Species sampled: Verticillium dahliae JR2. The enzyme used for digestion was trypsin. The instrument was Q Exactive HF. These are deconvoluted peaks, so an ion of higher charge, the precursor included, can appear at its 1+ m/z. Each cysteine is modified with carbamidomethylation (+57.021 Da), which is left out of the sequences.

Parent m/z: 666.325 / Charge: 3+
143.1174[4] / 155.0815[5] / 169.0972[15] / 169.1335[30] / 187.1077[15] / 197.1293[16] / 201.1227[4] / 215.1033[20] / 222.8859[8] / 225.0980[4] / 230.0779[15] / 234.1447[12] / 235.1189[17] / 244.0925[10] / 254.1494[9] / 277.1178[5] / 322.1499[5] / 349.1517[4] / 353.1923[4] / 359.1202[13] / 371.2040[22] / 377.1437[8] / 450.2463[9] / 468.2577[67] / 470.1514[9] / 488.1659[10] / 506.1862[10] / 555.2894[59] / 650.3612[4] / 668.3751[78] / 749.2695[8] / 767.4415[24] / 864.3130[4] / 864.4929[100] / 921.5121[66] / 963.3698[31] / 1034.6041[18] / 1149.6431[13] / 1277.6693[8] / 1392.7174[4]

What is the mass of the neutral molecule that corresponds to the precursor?
1995.953 Da, i.e. (m/z − 1.00728) × 3.

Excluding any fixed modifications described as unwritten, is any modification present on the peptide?
None to report.

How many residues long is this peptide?
A total of 20 residues.

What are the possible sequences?
#1 VDGGFEDGADLGPVISPHSK	99%

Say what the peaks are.
155.0815 internal GP | 169.1335 internal PV-CO | 187.1077 a2 | 197.1293 internal PV | 201.1227 internal IS | 215.1033 b2 | 225.0980 internal HS | 230.0779 internal DGG | 234.1447 y2 | 235.1189 internal PH | 244.0925 internal DGA | 254.1494 internal GPV | 277.1178 internal FE | 322.1499 internal SPH | 353.1923 y3-H2O | 359.1202 internal DGAD | 371.2040 y3 | 377.1437 internal DGGF | 450.2463 y4-H2O | 468.2577 y4 | 555.2894 y5 | 650.3612 y6-H2O | 668.3751 y6 | 767.4415 y7 | 864.4929 y8 | 921.5121 y9 | 963.3698 b10 | 1034.6041 y10 | 1149.6431 y11 | 1277.6693 y13 | 1392.7174 y14

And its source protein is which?
methylmalonate-semialdehyde dehydrogenase (CoA acylating) (VDGE_04128, A0A444S332), residues 393 to 412 (other genes whose proteins hold it: 1).

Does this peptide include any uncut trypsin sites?
No missed cleavages.